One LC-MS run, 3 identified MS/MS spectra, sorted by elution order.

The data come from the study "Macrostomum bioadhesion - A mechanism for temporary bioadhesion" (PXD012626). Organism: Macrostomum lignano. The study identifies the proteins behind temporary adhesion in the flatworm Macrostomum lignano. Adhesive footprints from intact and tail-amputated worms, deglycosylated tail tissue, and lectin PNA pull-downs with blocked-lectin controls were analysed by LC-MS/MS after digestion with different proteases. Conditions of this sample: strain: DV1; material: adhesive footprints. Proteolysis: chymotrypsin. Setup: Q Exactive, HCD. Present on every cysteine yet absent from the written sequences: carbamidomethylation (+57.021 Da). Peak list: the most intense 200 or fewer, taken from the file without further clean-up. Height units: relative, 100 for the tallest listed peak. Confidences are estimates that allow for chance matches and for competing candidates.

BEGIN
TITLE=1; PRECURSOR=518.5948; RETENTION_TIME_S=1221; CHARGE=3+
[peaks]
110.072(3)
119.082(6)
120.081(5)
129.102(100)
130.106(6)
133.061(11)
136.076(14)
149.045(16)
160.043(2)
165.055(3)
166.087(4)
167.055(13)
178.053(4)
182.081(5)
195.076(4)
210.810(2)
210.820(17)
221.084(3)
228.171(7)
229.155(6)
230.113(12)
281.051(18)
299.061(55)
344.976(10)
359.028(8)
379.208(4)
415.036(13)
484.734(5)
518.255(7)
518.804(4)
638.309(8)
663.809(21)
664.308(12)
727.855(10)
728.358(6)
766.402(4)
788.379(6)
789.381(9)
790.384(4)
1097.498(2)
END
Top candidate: VKTQESDKCVRGF
Est. probability: 0.99
Calculated monoisotopic mass: 1552.7668 Da
Precursor error: -2.7 ppm
Explained intensity: 20%
Peaks accounted for: 166.09 (y1), 379.21 (y3), 638.31 (y5), 766.40 (y6), 484.73 (y8++), 1097.50 (y9), 663.81 (y11++), 727.86 (y12++), 228.17 (b2), 788.38 (b7), 120.08 (F immonium), 664.31 (y11++ M+1), 728.36 (y12++ M+1)

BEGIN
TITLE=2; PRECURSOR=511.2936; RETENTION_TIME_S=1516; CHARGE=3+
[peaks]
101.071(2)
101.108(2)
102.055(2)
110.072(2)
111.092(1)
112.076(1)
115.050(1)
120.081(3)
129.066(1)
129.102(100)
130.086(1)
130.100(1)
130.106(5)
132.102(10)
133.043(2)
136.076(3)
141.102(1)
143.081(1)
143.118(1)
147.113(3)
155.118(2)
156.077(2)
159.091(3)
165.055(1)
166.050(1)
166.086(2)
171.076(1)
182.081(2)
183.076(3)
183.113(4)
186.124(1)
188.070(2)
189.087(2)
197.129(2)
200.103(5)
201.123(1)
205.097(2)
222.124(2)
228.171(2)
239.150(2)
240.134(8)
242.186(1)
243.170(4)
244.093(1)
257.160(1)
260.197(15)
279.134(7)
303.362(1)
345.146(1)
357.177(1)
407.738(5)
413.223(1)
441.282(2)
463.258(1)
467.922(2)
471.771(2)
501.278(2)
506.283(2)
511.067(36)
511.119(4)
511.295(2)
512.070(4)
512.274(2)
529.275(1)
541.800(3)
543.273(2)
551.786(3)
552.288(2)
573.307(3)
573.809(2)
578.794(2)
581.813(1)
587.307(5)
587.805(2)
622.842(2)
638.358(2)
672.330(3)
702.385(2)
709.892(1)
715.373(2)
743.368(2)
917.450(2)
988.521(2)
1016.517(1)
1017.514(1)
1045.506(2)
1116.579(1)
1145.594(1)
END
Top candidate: KQIIRSTDCAVKL
Est. probability: 0.99
Calculated monoisotopic mass: 1530.8552 Da
Precursor error: +2.5 ppm
Explained intensity: 24%
Peaks accounted for: 132.10 (y1), 260.20 (y2), 581.81 (y10++), 638.36 (y11++), 702.39 (y12++), 257.16 (b2), 471.77 (b8++), 551.79 (b9++), 587.31 (b10++), 242.19 (y2-H2O), 243.17 (y2-NH3), 573.31 (y5-NH3), 1145.59 (y10-NH3), 239.15 (b2-H2O), 240.13 (b2-NH3), 120.08 (b2-H2O++), 463.26 (b8-NH3++), 543.27 (b9-NH3++), 578.79 (b10-NH3++), 101.11 (a1), 511.30 (parent+++), 101.07 (Q immonium), 133.04 (C(cam) immonium), 552.29 (b9++ M+1), 587.81 (b10++ M+1)

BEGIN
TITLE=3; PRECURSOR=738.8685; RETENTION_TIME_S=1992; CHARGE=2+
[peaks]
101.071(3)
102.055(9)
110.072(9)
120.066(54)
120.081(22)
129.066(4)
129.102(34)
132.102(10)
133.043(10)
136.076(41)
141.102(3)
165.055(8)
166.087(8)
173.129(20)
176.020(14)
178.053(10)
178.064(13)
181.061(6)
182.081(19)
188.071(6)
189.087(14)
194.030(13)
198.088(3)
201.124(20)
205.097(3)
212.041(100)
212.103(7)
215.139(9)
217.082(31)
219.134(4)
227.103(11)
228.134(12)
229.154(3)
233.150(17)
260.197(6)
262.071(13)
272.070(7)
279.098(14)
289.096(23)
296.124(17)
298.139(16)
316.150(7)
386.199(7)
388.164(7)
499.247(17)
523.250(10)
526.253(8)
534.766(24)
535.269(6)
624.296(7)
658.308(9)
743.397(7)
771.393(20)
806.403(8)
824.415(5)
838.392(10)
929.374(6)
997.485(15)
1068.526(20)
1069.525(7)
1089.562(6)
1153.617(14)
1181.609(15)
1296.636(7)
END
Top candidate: CQVNRLPEALNY
Est. probability: 0.98
Calculated monoisotopic mass: 1475.7191 Da
Precursor error: +2.3 ppm
Explained intensity: 38%
Peaks accounted for: 182.08 (y1), 296.12 (y2), 1089.56 (y9), 289.10 (b2), 388.16 (b3), 658.31 (b5), 771.39 (b6), 386.20 (b6++), 997.49 (b8), 499.25 (b8++), 1068.53 (b9), 534.77 (b9++), 1181.61 (b10), 279.10 (y2-NH3), 272.07 (b2-NH3), 526.25 (b9-NH3++), 133.04 (a1), 743.40 (a6), 1153.62 (a10), 298.14 (internal-PEA), 101.07 (Q immonium), 102.06 (E immonium), 136.08 (Y immonium), 535.27 (b9++ M+1), 1069.53 (b9 M+1)